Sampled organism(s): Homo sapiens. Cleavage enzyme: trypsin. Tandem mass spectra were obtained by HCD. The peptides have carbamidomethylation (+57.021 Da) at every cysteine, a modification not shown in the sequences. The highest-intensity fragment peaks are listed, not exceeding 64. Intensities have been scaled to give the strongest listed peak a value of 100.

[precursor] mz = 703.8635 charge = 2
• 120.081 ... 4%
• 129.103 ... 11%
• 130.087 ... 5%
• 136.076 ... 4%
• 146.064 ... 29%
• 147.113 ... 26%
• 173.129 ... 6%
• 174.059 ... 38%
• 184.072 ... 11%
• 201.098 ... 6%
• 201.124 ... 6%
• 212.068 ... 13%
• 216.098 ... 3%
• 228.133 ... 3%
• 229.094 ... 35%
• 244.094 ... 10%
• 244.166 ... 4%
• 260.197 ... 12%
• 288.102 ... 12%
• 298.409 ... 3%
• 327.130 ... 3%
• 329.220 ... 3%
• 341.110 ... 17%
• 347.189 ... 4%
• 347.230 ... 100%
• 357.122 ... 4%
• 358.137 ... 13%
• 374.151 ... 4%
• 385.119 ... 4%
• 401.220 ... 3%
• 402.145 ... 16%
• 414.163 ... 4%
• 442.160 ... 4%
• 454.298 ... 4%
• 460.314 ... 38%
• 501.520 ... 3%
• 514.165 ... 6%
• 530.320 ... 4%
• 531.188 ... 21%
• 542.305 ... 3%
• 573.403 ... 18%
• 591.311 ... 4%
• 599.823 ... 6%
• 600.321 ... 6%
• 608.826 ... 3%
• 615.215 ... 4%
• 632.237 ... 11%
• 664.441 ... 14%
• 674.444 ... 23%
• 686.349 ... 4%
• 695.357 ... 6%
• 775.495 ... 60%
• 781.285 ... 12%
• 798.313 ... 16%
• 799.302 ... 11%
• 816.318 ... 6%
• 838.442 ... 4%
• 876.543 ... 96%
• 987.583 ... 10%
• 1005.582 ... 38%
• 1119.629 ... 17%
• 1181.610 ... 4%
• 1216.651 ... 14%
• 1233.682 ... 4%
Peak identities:
147.113  y1
260.197  y2
347.230  y3
460.314  y4
573.403  y5
674.444  y6
775.495  y7
876.543  y8
1005.582  y9
1119.629  y10
1233.682  y11
174.059  b1
288.102  b2
402.145  b3
531.188  b4
632.237  b5
129.103  y1-H2O
130.087  y1-NH3
329.220  y3-H2O
987.583  y9-H2O
1216.651  y11-NH3
608.826  y11-NH3++
385.119  b3-NH3
514.165  b4-NH3
615.215  b5-NH3
816.318  b7-H2O
146.064  a1
374.151  a3
695.357  precursor-NH3++
173.129  int. IS-CO
201.098  int. NN-CO
201.124  int. IS
216.098  int. NE-CO
229.094  int. NN
244.094  int. NE
358.137  int. NNE
Interpretation: [Acetyl]-MNNETTTLISLK (prob. 99%)
Modified residues: acetylation on the N-terminus
Calculated mass: 1405.7123 Da
Error: +0.1 ppm
Intensity explained: 80%
Backbone bonds with an ion: 11 of 11
Protein: Single-pass membrane and coiled-coil domain-containing protein 1 (SMCO1, Q147U7)
Position in protein: 1-12
Precursor neutral mass: 1405.712 Da